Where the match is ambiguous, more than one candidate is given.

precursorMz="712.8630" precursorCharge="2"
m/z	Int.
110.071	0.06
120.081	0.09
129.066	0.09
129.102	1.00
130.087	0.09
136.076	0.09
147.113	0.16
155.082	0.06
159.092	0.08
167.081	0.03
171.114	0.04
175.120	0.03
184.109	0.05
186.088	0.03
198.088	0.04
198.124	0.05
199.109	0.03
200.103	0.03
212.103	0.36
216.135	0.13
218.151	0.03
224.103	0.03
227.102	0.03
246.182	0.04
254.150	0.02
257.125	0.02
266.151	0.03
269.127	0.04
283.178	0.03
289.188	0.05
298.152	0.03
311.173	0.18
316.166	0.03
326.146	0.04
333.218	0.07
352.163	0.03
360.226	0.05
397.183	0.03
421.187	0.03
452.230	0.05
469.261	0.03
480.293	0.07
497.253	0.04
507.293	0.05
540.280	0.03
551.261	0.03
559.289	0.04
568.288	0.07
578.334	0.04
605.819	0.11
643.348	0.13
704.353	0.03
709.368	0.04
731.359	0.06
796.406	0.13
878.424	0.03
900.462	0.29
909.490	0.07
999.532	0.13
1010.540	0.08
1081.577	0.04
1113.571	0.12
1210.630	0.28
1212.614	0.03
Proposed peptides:
- AGAGSATLSMAFAAAK (99%)
Modified residues: none
Calculated monoisotopic mass: 1423.7129 Da
Precursor error: -1.1 ppm
Share of listed intensity explained: 41%
Cleavages seen: 14 of 15
Neutral mass: 1423.711 Da
Fragment ions: 120.081 = imm(F), 129.066 = b2, 129.102 = y1-H2O, 130.087 = y1-NH3, 147.113 = y1, 186.088 = int GAG, 200.103 = b3, 218.151 = y2, 257.125 = b4, 289.188 = y3, 326.146 = b5-H2O, 360.226 = y4, 397.183 = b6-H2O, 507.293 = y5, 578.334 = y6, 704.353 = p-NH3²⁺, 709.368 = y7, 796.406 = y8, 909.490 = y9, 1010.540 = y10, 1081.577 = y11

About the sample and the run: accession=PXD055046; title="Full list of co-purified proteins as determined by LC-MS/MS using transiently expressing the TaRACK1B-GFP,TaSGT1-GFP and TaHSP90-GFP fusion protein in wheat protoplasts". Taxon: Triticum aestivum. Recorded for this sample: material: protoplasts; genotype: transient expression of TaSGT1-GFP; treatment: bait TaSGT1-GFP; time: 16 h after transfection; extract: immunoprecipitation eluate. Protein cleavage by trypsin. Fragmentation type: HCD.